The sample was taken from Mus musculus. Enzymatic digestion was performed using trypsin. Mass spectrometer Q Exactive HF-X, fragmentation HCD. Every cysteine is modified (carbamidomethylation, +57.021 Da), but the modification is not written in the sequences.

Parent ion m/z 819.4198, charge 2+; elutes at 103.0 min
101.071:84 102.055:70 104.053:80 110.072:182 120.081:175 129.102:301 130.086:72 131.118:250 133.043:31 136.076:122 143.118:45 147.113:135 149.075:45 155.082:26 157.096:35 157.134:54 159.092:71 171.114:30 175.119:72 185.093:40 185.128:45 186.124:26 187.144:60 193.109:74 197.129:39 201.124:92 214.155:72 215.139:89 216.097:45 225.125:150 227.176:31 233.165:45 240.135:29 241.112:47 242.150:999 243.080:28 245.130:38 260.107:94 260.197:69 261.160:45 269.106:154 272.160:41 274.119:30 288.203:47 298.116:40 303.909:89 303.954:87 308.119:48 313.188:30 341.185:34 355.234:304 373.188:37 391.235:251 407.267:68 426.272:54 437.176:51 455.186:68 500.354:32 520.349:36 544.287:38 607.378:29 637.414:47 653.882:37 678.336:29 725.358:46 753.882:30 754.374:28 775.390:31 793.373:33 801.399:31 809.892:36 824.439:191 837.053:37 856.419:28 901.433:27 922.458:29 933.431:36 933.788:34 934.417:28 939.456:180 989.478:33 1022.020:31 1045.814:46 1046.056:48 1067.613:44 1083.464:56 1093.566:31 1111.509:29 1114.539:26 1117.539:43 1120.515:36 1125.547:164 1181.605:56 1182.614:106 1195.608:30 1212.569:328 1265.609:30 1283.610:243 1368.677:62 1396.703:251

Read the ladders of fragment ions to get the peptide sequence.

The neutral mass calculated from the precursor m/z 819.4198 and charge 2+ is 1636.825 Da.

The y-ion series, read from the C-terminus, with a start of 19.018 (water plus a proton):
y1 147.113: +128.095 = K
y2 260.197: +113.084 = L/I
y3 407.267: +147.070 = F
y4 520.349: +113.082 = L/I
y5 607.378: +87.029 = S
y7 824.439: +217.061 = possibly C(+57.02) + G (order not shown)
y8 939.456: +115.017 = D
y9 1125.547: +186.091 = W
y10 1212.569: +87.022 = S
y11 1283.610: +71.041 = A
y12 1396.703: +113.093 = L/I
Difference between MH+ and the last y ion: 241.13 = possibly L/I + Q (order not shown)

b series, read from the N-terminus, beginning at a proton (1.007):
b2 242.150: +241.143 = possibly L/I + Q (order not shown)
b3 355.234: +113.084 = L/I
b4 426.272: +71.038 = A

These singly charged ions give only part of the sequence: (241.143 Da)LASWD(217.061 Da)SLFLK. L = Leu or Ile.

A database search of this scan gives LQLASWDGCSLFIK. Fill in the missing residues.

The gap of 241.143 is LQ, calculated 241.143.
The gap of 217.061 is GC[Carbamidomethyl], calculated 217.052.
Its calculated mass is 1636.828 Da, and the precursor gives 1636.825.

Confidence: 99%
Peaks accounted for: {"147.113": "y1", "260.197": "y2", "407.267": "y3", "520.349": "y4", "607.378": "y5", "824.439": "y7", "939.456": "y8", "1125.547": "y9", "1212.569": "y10", "1283.610": "y11", "1396.703": "y12", "242.150": "b2", "355.234": "b3", "426.272": "b4", "129.102": "y1-18", "130.086": "y1-17", "1265.609": "y11-18", "753.882": "y13-18^2", "754.374": "y13-17^2", "225.125": "b2-17", "214.155": "a2", "157.134": "int(LA-28)", "185.128": "int(LA)", "201.124": "int(SL)", "233.165": "int(LF-28)", "261.160": "int(LF)", "272.160": "int(LAS)", "274.119": "int(SW)", "313.188": "int(QLA)", "101.071": "immonium Q", "120.081": "immonium F", "133.043": "immonium C(cam)", "159.092": "immonium W"}